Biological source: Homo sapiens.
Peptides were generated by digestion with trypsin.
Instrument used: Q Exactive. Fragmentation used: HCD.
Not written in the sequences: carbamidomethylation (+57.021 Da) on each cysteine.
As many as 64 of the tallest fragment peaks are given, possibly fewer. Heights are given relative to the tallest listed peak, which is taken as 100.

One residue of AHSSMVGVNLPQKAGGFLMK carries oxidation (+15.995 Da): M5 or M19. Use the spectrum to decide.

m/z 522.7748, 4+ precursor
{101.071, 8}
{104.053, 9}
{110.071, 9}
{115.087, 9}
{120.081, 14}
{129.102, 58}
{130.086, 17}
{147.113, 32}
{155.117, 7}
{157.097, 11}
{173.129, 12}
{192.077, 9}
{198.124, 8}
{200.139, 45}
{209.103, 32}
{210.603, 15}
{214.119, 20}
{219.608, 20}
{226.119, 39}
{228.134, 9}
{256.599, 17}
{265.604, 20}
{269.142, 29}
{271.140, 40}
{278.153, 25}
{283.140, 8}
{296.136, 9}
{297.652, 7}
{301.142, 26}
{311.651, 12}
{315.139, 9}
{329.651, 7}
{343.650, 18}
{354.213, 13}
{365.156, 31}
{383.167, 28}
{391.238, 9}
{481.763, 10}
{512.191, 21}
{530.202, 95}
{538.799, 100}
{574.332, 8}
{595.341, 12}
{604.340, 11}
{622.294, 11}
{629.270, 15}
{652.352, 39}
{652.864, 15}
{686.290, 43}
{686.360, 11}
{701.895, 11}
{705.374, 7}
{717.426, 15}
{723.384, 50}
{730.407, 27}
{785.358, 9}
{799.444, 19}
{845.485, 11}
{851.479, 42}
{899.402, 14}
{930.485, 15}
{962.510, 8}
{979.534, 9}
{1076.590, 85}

On the basis of b(5) at 530.202, y(10)^2+ at 538.799 and y(10) at 1076.590, the site that fits is M5, not M19. The modification is located at M5, i.e. AHSSM(+15.99)VGVNLPQKAGGFLMK.

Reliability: very strong, 99%
Assigned peaks: 538.799 [y(10)^2+]; 530.202 [b(5)]; 1076.590 [y(10)]; 129.102 [y(1)-H2O]; 723.384 [y(7)]; 200.139 [int. KA]; 686.290 [b(7)]; 851.479 [y(8)]; 271.140 [int. GVN]; 652.352 [y(6)]; 226.119 [int. PQ]; 209.103 [b(2)]; 147.113 [y(1)]; 365.156 [b(4)-H2O]; 383.167 [b(4)]; 730.407 [y(14)^2+]; 278.153 [y(2)]; 512.191 [b(5)-H2O]; 214.119 [int. VN]; 265.604 [b(5)^2+]; 343.650 [b(7)^2+]; 130.086 [y(1)-NH3]; 256.599 [b(5)-H2O^2+]; 629.270 [b(6)]; 899.402 [b(9)]; 120.081 [imm. F]; 354.213 [int. PQK]; 595.341 [y(11)^2+]; 701.895 [y(13)^2+]; 157.097 [int. VG]; 622.294 [b(7)-CH4SO]; 481.763 [y(9)-NH3^2+]; 104.053 [imm. M]; 110.071 [imm. H]; 228.134 [int. NL]; 979.534 [y(9)]; 296.136 [b(3)]; 785.358 [b(8)]; 315.139 [b(6)^2+]; 391.238 [y(3)]; 198.124 [int. PQ-CO]; 962.510 [y(9)-NH3]; 101.071 [imm. Q]